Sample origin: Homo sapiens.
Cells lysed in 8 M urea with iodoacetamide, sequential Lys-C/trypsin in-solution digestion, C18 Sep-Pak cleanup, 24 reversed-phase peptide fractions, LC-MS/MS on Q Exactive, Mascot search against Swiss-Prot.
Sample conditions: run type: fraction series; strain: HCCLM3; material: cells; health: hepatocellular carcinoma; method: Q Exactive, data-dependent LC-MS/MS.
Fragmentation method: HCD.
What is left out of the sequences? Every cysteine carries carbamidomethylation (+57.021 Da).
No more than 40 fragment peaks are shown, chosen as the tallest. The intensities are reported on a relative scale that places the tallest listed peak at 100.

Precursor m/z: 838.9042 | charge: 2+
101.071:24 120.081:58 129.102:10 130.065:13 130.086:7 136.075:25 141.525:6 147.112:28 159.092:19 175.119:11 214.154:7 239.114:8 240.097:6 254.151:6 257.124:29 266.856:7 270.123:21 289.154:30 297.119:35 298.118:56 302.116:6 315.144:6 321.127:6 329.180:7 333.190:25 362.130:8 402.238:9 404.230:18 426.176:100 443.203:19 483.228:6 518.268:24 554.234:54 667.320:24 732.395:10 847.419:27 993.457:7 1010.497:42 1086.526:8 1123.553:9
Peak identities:
147.112	y_1 +K
333.190	y_2 +W
404.230	y_3 +A
518.268	y_4 +N
732.395	y_6 +TL
847.419	y_7 +D
1010.497	y_8 +Y
298.118	b_2 +(pyro)-QW
426.176	b_3 +Q
554.234	b_4 +Q
667.320	b_5 +L
129.102	y_1-H2O
130.086	y_1-NH3
993.457	y_8-NH3
270.123	a_2
257.124	internal QQ
315.144	internal WQ
329.180	internal TLN
443.203	internal WQQ
101.071	imm. Q
136.075	imm. Y
159.092	imm. W
Leading candidate: (pyro)-QWQQLYDTLNAWK
Confidence: 99%
Chemical formula: C79H109N19O22
Calculated monoisotopic mass: 1675.7995 Da
Precursor error: -3.3 ppm
Explained intensity: 71%
Bonds covered: 10 of 12
From protein: Eukaryotic translation initiation factor 3 subunit M (EIF3M, Q7L2H7)
Protein positions: 346-358
Taxon: Homo sapiens